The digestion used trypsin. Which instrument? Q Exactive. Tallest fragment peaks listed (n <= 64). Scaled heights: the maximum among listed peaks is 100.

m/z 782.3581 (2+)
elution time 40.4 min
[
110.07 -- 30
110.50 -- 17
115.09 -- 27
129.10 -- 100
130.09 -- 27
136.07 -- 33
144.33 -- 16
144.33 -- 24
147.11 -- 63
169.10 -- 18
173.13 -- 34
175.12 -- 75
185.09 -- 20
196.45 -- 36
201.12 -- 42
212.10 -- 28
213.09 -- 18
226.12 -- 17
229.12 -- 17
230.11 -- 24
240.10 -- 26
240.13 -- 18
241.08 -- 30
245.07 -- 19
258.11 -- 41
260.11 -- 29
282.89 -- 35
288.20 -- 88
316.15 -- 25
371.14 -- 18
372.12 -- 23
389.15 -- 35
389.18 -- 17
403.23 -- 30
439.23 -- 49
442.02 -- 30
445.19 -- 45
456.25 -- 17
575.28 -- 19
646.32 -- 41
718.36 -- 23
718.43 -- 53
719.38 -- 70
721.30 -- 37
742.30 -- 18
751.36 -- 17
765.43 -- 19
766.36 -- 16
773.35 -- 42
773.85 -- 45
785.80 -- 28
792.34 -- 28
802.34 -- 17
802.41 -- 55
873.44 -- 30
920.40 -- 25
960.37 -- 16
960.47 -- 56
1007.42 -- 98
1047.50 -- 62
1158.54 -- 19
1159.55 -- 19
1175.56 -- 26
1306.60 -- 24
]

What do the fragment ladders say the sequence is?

The precursor at m/z 782.3581 with charge 2+ has a neutral mass of 1562.702 Da.

Here is the y series, read from the C-terminus and starting from water plus a proton (19.018):
y1 175.12: +156.10 = R
y2 288.20: +113.08 = L/I
y3 403.23: +115.03 = D
y5 575.28: +172.05 = a gap consistent with D + G
y6 646.32: +71.04 = A
y? 802.41: +156.09 = a gap consistent with R, or G + V
y? 873.44: +71.03 = A
y? 960.47: +87.03 = S
y? 1047.50: +87.03 = S
y? 1175.56: +128.06 = Q
y? 1306.60: +131.04 = M
Going from the last y ion to the whole peptide (MH+): 257.11 = a gap consistent with A + W, or E + Q

We read the b series from the N-terminus, starting from a proton (1.007):
b2 258.11: +257.10 = a gap consistent with A + W, or C(+57.02) + P, or E + Q
b3 389.15: +131.04 = M

Sequence with mass gaps: <257.10>MQSSA<156.09>A<172.05>DLR. Any L could be I.

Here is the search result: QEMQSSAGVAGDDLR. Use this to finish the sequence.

257.10: QE, 257.101 by calculation
156.09: GV, 156.090 by calculation
172.05: GD, 172.048 by calculation
Total: 1562.699 Da calculated, 1562.702 Da from the precursor.

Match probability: 0.99
Ions assigned:
288.20,y2
175.12,y1
1047.50,y11
960.47,y10
802.41,y8
773.85,precursor-NH3 2+
773.35,precursor-H2O 2+
258.11,b2
646.32,y6
389.15,b3
241.08,b2-NH3
403.23,y3
873.44,y9
1175.56,y12
240.10,b2-H2O
1306.60,y13
230.11,a2
372.12,b3-NH3
575.28,y5
1159.55,y12-NH3 iso1
1158.54,y12-NH3
371.14,b3-H2O